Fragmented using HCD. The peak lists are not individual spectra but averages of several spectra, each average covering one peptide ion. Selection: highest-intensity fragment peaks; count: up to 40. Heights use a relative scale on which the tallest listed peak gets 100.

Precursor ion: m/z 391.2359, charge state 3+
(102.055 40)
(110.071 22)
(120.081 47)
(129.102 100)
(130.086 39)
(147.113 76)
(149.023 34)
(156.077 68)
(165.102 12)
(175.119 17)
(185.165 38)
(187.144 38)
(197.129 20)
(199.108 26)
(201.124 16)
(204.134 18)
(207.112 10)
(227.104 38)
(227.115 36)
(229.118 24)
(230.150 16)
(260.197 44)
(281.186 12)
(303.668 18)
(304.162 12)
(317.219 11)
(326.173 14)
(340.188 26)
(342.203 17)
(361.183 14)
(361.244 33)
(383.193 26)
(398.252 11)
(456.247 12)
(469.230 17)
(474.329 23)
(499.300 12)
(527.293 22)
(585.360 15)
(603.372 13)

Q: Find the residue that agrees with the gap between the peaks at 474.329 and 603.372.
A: Spacing 129.043 -> glutamate (E), residue mass 129.043.

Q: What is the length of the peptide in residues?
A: 10 residues long.

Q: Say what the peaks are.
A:
| m/z | ion |
|---|---|
| 147.11 | y1 |
| 260.20 | y2 |
| 361.24 | y3 |
| 474.33 | y4 |
| 603.37 | y5 |
| 230.15 | b2 |
| 456.25 | b4 |
| 129.10 | y1-H2O |
| 130.09 | y1-NH3 |
| 585.36 | y5-H2O |
| 340.19 | internal PEL |
| 469.23 | internal PELE |
| 102.06 | immonium E |

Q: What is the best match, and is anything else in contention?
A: TKPELELTLK
Confidence: near certain
Alternatives: -

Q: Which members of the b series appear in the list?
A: b2 and b4.

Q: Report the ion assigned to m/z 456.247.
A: m/z 456.247 is identified as b4, representing the first 4 residues (TKPE), charge 1+.

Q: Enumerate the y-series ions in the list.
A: y1, y2, y3, y4 and y5.

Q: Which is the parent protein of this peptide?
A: Small ribosomal subunit protein uS8 (rpsH, P0A7W7), residues 55 to 64.